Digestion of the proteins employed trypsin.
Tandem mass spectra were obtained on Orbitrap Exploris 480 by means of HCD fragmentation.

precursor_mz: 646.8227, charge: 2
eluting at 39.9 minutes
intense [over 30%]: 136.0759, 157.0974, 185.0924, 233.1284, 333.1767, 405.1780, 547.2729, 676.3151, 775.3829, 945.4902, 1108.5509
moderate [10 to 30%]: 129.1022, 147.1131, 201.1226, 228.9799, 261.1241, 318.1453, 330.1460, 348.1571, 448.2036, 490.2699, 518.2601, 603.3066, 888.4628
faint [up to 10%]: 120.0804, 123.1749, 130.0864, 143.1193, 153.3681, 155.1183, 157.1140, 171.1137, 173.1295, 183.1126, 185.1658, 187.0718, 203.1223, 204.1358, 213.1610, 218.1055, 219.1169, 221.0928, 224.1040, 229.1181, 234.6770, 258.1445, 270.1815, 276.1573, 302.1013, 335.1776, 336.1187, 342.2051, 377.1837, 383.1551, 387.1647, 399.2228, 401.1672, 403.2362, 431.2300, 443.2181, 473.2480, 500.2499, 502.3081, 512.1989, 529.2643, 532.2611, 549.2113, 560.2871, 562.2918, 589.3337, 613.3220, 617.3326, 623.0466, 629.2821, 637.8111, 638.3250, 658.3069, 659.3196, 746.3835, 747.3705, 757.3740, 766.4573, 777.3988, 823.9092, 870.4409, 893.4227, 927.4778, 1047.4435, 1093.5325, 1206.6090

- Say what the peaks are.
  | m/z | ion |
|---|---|
| 147.1131 | y1 |
| 276.1573 | y2 |
| 333.1767 | y3 |
| 448.2036 | y4 |
| 547.2729 | y5 |
| 676.3151 | y6 |
| 775.3829 | y7 |
| 888.4628 | y8 |
| 945.4902 | y9 |
| 473.2480 | y9^2 |
| 1108.5509 | y10 |
| 603.3066 | y11^2 |
| 185.0924 | b2 |
| 348.1571 | b3 |
| 405.1780 | b4 |
| 518.2601 | b5 |
| 617.3326 | b6 |
| 129.1022 | y1-H2O |
| 130.0864 | y1-NH3 |
| 258.1445 | y2-H2O |
| 529.2643 | y5-H2O |
| 658.3069 | y6-H2O |
| 757.3740 | y7-H2O |
| 927.4778 | y9-H2O |
| 330.1460 | b3-H2O |
| 387.1647 | b4-H2O |
| 500.2499 | b5-H2O |
| 157.0974 | a2 |
| 377.1837 | a4 |
| 490.2699 | a5 |
| 589.3337 | a6 |
| 637.8111 | precursor-H2O^2 |
| 143.1193 | internal-GI-CO |
| 171.1137 | internal-GI |
| 185.1658 | internal-IV-CO |
| 187.0718 | internal-GE |
| 201.1226 | internal-VE-CO |
| 213.1610 | internal-IV |
| 221.0928 | internal-YG |
| 229.1181 | internal-VE |
| 233.1284 | internal-PY-CO |
| 261.1241 | internal-PY |
| 270.1815 | internal-GIV |
| 302.1013 | internal-N[+0.9840]GE |
| 318.1453 | internal-PYG |
| 342.2051 | internal-IVE |
| 399.2228 | internal-GIVE |
| 401.1672 | internal-EVN[+0.9840]G |
| 431.2300 | internal-PYGI |
| 136.0759 | immonium Y |

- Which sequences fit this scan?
  1) SPYGIVEVN[+0.9840]GEK	0.99

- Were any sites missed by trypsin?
  It has none.